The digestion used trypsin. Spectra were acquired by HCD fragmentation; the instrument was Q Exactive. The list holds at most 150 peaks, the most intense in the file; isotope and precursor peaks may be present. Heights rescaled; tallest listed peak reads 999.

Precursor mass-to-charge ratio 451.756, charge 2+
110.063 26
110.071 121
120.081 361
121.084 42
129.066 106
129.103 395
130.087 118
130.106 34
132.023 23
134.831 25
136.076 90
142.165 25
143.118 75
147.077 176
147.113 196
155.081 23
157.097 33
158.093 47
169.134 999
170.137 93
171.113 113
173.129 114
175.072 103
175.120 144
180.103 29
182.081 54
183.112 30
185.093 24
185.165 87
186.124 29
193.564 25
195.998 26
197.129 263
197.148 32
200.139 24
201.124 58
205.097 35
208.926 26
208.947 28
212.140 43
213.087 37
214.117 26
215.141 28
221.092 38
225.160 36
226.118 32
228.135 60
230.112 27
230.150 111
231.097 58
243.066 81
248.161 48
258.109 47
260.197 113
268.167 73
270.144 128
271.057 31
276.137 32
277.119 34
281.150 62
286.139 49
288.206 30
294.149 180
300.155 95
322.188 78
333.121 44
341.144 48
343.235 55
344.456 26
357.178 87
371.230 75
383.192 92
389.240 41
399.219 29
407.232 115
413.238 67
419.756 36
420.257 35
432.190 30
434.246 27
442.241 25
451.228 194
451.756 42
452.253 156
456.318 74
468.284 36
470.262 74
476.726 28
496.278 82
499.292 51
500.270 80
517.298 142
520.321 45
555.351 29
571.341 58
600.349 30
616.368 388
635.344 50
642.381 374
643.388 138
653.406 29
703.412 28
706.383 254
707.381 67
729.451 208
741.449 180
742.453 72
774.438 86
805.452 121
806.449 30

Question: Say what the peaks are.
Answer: {"147.113": "y1 +K", "294.149": "y2 +M[Oxidation]", "407.232": "y3 +L", "520.321": "y4 +I", "635.344": "y5 +D", "706.383": "y6 +A", "805.452": "y7 +V", "197.129": "b2 +PV", "268.167": "b3 +A", "383.192": "b4 +D", "496.278": "b5 +I", "129.103": "y1-18", "130.087": "y1-17", "230.150": "y2-64", "276.137": "y2-18", "277.119": "y2-17", "343.235": "y3-64", "456.318": "y4-64", "642.381": "y6-64", "741.449": "y7-64", "169.134": "a2", "468.284": "a5", "419.756": "p-64^2", "451.756": "p^2", "286.139": "VAD internal", "300.155": "ADI internal", "413.238": "ADIL internal", "130.106": "y1-18+i", "170.137": "a2+i", "420.257": "p-64^2+i", "643.388": "y6-64+i", "707.381": "y6+i", "742.453": "y7-64+i", "806.449": "y7+i"}

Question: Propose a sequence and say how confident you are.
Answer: PVADILM[Oxidation]K, probability 99%

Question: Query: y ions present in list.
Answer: y1, y2, y3, y4, y5, y6 and y7.

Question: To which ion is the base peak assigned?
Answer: The identity of the m/z 169.134 peak is a2: the first 2 residues (PV), charge 1+, minus CO.